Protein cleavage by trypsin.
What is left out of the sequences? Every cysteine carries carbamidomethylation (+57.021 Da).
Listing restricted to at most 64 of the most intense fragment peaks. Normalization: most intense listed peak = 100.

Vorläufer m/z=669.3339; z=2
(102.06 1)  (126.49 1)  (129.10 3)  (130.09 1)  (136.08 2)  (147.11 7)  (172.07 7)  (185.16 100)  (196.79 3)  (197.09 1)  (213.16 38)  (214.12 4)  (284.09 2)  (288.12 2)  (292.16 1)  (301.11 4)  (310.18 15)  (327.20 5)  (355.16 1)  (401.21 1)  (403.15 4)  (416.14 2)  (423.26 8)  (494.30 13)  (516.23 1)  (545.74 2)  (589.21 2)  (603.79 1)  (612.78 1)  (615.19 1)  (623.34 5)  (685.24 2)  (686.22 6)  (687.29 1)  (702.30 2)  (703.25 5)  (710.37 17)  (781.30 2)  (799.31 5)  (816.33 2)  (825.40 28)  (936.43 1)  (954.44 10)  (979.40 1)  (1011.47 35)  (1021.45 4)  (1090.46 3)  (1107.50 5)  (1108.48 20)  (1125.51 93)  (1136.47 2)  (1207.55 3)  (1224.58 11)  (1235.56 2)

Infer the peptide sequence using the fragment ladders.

For the precursor at m/z 669.3339 in charge state 2+, the neutral mass is 1336.653 Da.

y series, read from the C-terminus, beginning at water plus a proton (19.018):
y1 147.11: +128.09 = K
y2 310.18: +163.07 = Y
y3 423.26: +113.08 = L/I
y4 494.30: +71.04 = A
y5 623.34: +129.04 = E
y6 710.37: +87.03 = S
y7 825.40: +115.03 = D
y8 954.44: +129.04 = E
y9 1011.47: +57.03 = G
y10 1125.51: +114.04 = N
y11 1224.58: +99.07 = V
The whole peptide (MH+) lies 113.08 above the last y ion, matching L/I

Beginning at a proton (1.007), read the b ions from the N-terminus:
b2 213.16: +212.15 = a gap that fits L/I + V (order open)
b3 327.20: +114.04 = N

The peptide IVNGEDSEALYK is the match, with a theoretical mass of 1336.651 Da. Note that the steps do not separate L from I.

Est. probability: 0.99
Peak identities: 147.11 = y1, 310.18 = y2, 423.26 = y3, 494.30 = y4, 623.34 = y5, 710.37 = y6, 825.40 = y7, 954.44 = y8, 1011.47 = y9, 1125.51 = y10, 1224.58 = y11, 213.16 = b2, 327.20 = b3, 129.10 = y1-H2O, 130.09 = y1-NH3, 292.16 = y2-H2O, 936.43 = y8-H2O, 1107.50 = y10-H2O, 1108.48 = y10-NH3, 1207.55 = y11-NH3, 603.79 = y11-H2O 2+, 185.16 = a2, 172.07 = int NG, 214.12 = int VN, 288.12 = int SEA, 301.11 = int NGE, 401.21 = int SEAL, 403.15 = int DSEA, 416.14 = int NGED, 102.06 = imm E, 136.08 = imm Y